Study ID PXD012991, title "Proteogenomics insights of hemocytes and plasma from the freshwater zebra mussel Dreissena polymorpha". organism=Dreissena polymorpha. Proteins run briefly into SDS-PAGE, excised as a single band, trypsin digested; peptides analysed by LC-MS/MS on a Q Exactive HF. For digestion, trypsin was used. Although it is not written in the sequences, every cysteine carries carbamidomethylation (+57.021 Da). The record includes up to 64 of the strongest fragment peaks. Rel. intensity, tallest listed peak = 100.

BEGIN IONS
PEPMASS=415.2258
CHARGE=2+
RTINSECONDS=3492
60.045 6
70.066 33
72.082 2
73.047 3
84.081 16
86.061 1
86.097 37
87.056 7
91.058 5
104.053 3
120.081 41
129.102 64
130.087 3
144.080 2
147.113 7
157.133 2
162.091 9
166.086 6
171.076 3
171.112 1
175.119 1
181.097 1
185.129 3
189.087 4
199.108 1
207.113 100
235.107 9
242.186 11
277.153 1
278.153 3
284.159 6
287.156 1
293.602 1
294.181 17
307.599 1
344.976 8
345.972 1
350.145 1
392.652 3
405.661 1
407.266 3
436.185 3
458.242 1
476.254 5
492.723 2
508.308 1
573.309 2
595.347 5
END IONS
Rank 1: SFLTSFK 0.60
Observed mass: 828.437 Da
Matched peaks:
147.113,y1
294.181,y2
595.347,y5
235.107,b2
129.102,y1-H2O
130.087,y1-NH3
277.153,y2-NH3
60.045,a1
207.113,a2
171.076,internal-TS-H2O
189.087,internal-TS
84.081,K-NH3 immonium
86.097,L/I immonium
120.081,F immonium